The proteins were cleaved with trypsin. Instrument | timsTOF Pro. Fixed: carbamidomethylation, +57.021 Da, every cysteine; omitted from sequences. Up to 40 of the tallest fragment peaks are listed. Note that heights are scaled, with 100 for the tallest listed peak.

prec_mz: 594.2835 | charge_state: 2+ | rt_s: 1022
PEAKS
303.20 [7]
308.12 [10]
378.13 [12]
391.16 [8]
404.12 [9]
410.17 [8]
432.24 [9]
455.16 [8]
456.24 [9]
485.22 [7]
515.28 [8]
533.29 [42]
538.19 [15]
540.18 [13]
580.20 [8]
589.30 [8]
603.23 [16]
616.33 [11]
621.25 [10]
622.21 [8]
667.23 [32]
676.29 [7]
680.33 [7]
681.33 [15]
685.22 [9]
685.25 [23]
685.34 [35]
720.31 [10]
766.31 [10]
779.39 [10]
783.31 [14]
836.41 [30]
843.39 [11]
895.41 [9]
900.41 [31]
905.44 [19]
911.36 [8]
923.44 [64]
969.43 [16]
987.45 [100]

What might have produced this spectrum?
TVSGYM[+15.9949]TEVGK
Reliability: firm
Other contenders: none in contention

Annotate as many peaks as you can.
y9 = 987.45, y9-CH4SO = 923.44, y5 = 533.29, y8 = 900.41, y8-CH4SO = 836.41, y9-H2O = 969.43, y6-CH4SO = 616.33, y7 = 843.39, y7-CH4SO = 779.39, y4 = 432.24, int. SGYM[+15.9949] = 455.16, y5-H2O = 515.28, y9-H2O 2+ = 485.22, y6 = 680.33, y3 = 303.20

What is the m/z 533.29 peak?
m/z 533.29, ion y5, the last 5 residues (TEVGK), charge 1+.

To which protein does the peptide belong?
Vitellogenin 3, phosvitinless isoform X1 (vtg3, A0A1S3T3I9, Salmo salar), residues 1189 to 1199 (other genes whose proteins hold it: 1).

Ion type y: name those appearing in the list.
y3, y4, y5, y6, y7, y8 and y9.

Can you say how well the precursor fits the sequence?
The error is -1.3 ppm, given a calculated m/z of 594.2843.